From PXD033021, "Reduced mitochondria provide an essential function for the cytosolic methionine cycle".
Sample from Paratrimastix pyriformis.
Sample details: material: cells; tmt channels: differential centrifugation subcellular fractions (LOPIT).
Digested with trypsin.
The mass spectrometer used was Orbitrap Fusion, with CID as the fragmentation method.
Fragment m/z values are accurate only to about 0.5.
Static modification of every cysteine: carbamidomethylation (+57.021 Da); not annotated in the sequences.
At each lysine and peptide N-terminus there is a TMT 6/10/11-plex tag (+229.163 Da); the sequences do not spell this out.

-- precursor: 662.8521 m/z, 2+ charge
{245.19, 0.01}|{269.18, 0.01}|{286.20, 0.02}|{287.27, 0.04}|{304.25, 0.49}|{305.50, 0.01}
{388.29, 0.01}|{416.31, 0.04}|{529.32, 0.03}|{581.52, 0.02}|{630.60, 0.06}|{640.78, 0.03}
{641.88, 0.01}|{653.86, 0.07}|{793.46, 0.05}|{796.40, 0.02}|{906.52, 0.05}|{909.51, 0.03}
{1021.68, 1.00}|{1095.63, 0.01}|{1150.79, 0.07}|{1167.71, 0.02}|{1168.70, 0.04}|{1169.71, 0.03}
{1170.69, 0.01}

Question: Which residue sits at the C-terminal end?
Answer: The residue is arginine (R).

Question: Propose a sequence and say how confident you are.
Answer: GELTYLDER (0.99)

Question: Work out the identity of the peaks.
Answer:
304.25	y2
388.29	a2
416.31	b2
529.32	b3
630.60	b4
653.86	precursor-18^2
793.46	b5
906.52	b6
909.51	y7
1021.68	b7
1150.79	b8

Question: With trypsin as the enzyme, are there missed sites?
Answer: No.

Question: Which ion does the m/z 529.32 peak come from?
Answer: The ion observed at m/z 529.32 is b3. It represents the first 3 residues (GEL), charge 1+.

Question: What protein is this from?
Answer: 66 kDa stress protein (PAPYR_7078, A0ABQ8UDW7), residues 302 to 310.

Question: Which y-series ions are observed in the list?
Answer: y2 and y7.